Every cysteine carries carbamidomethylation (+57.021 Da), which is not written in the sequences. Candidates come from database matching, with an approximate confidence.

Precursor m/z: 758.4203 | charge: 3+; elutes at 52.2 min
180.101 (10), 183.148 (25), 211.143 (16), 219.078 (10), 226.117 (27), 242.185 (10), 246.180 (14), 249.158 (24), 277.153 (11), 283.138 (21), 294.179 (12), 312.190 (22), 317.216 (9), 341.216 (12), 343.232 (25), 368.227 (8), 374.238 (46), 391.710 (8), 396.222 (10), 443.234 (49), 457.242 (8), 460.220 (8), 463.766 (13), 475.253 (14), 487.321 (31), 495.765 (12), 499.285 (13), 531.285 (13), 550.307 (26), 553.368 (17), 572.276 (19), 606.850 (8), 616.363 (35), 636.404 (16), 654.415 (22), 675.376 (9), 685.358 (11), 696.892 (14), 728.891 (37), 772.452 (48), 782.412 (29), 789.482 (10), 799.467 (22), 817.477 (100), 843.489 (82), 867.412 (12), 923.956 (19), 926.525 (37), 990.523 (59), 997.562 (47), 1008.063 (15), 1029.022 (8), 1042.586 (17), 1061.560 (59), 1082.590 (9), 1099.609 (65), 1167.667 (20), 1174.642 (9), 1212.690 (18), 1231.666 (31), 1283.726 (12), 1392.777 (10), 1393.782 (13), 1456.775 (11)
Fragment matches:
- 183.148: int. PI-CO
- 211.143: int. PI
- 219.078: int. AM[Oxidation]
- 226.117: int. PQ
- 242.185: b2
- 246.180: y2
- 283.138: int. PQG
- 294.179: int. LTP-H2O
- 312.190: int. LTP
- 317.216: y3
- 341.216: int. IGAV
- 343.232: b3
- 374.238: y4
- 396.222: int. PQGL
- 463.766: y9-CH4SO 2+
- 475.253: int. PITY
- 487.321: y5
- 495.765: y9 2+
- 499.285: y10-CH4SO 2+
- 531.285: y10 2+
- 550.307: b10 2+
- 553.368: b5
- 606.850: b11 2+
- 616.363: y6
- 636.404: b6-H2O
- 654.415: b6
- 696.892: y14-CH4SO 2+
- 728.891: y14 2+
- 772.452: y7
- 789.482: a7
- 799.467: b7-H2O
- 817.477: b7
- 843.489: y8
- 926.525: y9-CH4SO
- 990.523: y9
- 997.562: y10-CH4SO
- 1042.586: b9
- 1061.560: y10
- 1082.590: b10-NH3
- 1099.609: b10
- 1167.667: y12-CH4SO
- 1174.642: y11
- 1212.690: b11
- 1231.666: y12
- 1283.726: b12
- 1392.777: y14-CH4SO
- 1393.782: y14-CH4SO M+1
- 1456.775: y14
Leading candidate: KLTPITYPQGLAM[Oxidation]AK[Formyl]EIGAVK, 90%
Modified residues: oxidation on M13 and formylation on K15
Elemental formula: C103H173N25O30S
Calculated monoisotopic mass: 2272.2501 Da
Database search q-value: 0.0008
Source protein: Ras-related C3 botulinum toxin substrate 1 (Rac1, P63001)
Protein positions: 133-153
Measured neutral mass: 2272.239 Da
Order taken from the database: K1-L2, P4-I5, P8-Q9, V20-K21

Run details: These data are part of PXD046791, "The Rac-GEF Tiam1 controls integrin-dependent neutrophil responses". Sample from Mus musculus. The study asks how the Rac-GEF Tiam1 controls neutrophil adhesion, migration and effector responses. Proteins binding nucleotide-free GST-Rac1-G15A were pulled down from fMLP-stimulated wild type and Tiam1 knockout mouse neutrophils and identified by mass spectrometry. The protease here was trypsin. The peptide ions were fragmented by HCD; the mass spectrometer was Orbitrap Fusion Lumos.